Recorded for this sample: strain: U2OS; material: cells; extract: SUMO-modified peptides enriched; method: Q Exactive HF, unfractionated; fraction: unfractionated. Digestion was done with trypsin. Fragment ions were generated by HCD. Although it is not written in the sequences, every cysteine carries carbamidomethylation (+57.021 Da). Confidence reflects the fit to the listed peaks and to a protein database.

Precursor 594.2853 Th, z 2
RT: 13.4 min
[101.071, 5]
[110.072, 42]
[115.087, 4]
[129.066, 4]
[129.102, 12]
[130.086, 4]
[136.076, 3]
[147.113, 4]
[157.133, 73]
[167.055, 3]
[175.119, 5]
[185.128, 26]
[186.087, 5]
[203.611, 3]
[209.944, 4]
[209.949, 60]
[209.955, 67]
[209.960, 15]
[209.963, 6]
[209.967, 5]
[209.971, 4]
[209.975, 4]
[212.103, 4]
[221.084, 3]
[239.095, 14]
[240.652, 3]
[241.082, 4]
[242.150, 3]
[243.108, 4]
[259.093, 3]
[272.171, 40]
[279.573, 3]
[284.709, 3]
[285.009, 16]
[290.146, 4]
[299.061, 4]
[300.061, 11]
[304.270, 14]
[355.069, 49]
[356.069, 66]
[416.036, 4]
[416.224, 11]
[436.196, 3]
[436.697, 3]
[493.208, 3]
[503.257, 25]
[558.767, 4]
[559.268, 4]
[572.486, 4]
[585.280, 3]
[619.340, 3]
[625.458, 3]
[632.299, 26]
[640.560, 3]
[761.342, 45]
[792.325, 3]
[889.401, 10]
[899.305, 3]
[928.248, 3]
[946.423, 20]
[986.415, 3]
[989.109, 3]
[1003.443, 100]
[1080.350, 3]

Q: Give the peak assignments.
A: 101.071 is imm(Q), 157.133 is a2, 175.119 is y1, 185.128 is b2, 186.087 is int(GQ), 241.082 is int(EE-H2O), 242.150 is b3, 243.108 is int(GGQ), 259.093 is int(EE), 272.171 is y2, 416.224 is y4, 436.196 is y8-H2O^2, 436.697 is y8-H2O^2 isotope, 503.257 is y5, 558.767 is y11^2, 559.268 is y11^2 isotope, 585.280 is parent-H2O^2, 632.299 is y6, 761.342 is y7, 889.401 is y8, 946.423 is y9, 986.415 is y10-NH3, 1003.443 is y10

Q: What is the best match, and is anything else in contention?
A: {"ALGGQEESGSPR": "99%"}

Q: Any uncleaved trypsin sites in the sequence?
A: None present.

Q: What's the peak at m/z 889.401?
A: The signal at m/z 889.401 is annotated y8: the last 8 residues (QEESGSPR), charge 1+.

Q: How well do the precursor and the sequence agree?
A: The expected m/z is 594.2862, making the error -1.5 ppm.